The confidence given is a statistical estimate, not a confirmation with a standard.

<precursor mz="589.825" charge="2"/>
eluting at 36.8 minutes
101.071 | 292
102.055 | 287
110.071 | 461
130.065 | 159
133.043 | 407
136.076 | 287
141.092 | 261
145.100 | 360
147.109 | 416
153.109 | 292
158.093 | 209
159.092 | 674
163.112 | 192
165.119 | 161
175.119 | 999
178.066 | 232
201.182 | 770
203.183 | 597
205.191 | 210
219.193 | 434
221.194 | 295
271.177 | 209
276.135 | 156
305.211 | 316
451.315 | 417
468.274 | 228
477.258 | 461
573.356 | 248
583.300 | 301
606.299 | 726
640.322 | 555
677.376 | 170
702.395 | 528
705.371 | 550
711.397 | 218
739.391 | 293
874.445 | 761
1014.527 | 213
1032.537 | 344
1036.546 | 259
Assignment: (itraq8)-GDEVWLR, 95%
Elemental formula: C46[13C]7H83N14[15N]O15
Explained intensity: 36%
Cleavages seen: 4 of 6
Precursor neutral mass: 1177.635 Da
Explained peaks:
175.119,y1+
573.356,y4+
702.395,y5+
477.258,b2+
606.299,b3+
705.371,b4+
158.093,y1-NH3+
271.177,y2-NH3+
677.376,a4+
102.055,Imm-E
159.092,Imm-W
305.211,whole tag

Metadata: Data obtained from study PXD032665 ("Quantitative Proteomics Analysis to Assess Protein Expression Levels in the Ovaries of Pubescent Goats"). The biological source of the sample is Capra hircus. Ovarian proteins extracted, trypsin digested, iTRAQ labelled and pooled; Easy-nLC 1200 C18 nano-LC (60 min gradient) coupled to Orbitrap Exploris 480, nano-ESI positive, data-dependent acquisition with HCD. Proteins were proteolysed with trypsin.